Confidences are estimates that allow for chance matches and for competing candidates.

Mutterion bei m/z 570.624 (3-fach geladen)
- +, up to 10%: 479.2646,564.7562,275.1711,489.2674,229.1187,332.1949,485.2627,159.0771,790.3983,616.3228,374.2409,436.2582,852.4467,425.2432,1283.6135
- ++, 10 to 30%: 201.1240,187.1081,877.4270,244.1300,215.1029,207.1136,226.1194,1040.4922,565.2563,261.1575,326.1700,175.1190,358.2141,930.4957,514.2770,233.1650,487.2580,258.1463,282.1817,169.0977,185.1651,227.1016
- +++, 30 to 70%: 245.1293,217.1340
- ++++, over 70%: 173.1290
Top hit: VDIVDKYSSDVDVQK
Certainty: near certain
Not ruled out: n/a
Modified residues: none; Chemical formula: C74H120N18O28; Theoretical neutral mass: 1708.8519 Da; Protein match: Gelsolin-like domain-containing protein (A0A8R2HNI6); Residues: 248-262; Neutral mass: 1708.850 Da; Stretches of unproven order: V1-D2, I3-V4, D5-K6, S9-V11, Q14-K15
Annotated peaks:
187.1081	a2
215.1029	b2
258.1463	y2-NH3
275.1711	y2
374.2409	y3
489.2674	y4
790.3983	y7
877.4270	y8
1040.4922	y9
1283.6135	y11

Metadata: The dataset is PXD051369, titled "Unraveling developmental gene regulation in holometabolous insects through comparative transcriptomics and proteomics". Species: Bombyx mori. Experimental condition: material: whole animal; time: pupa, day 3 post-pupation; stage: pupa. Cleaved with trypsin. For these measurements the instrument was Orbitrap Exploris 480 and fragmentation was done by HCD.